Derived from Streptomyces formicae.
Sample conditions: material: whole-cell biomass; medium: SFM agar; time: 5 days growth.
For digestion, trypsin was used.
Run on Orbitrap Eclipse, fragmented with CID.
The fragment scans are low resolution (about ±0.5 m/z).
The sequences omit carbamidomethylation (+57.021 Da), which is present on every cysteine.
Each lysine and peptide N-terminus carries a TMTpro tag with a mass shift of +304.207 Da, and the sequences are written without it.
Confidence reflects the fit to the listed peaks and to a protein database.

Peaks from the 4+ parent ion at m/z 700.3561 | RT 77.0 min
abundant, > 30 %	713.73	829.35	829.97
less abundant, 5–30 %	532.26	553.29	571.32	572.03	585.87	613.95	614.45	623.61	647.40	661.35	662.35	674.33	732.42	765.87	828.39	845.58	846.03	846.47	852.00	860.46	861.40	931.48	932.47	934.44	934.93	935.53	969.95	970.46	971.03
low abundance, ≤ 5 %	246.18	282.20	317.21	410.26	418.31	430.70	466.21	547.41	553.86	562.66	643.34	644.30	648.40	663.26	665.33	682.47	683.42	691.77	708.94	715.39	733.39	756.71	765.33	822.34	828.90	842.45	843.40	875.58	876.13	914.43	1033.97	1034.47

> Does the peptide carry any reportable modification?
No.

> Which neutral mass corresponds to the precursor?
2797.395 Da, which is the difference m/z − 1.00728 multiplied by 4.

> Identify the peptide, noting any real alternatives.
{"SGWADTELHDLQPIAQAENTAAR": "99%"}

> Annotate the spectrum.
246.18 → y2 +AR
317.21 → y3 +A
418.31 → y4 +T
532.26 → y5 +N
661.35 → y6 +E
732.42 → y7 +A
860.46 → y8 +Q
931.48 → y9 +A
571.32 → y11^2 +PI
829.35 → b12^2
934.44 → b14^2 +PI
970.46 → b15^2 +A
643.34 → y6-H2O
715.39 → y7-NH3
842.45 → y8-H2O
843.40 → y8-NH3
914.43 → y9-NH3
662.35 → y6 13C
733.39 → y7 13C
861.40 → y8 13C
932.47 → y9 13C

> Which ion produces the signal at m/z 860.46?
Ion y8 is the peak at m/z 860.46: the last 8 residues (QAENTAAR), charge 1+.

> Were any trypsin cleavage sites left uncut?
No missed sites.

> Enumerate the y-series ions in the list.
y2, y3, y4, y5, y6, y7, y8, y9 and y11.

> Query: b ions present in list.
b12, b14 and b15.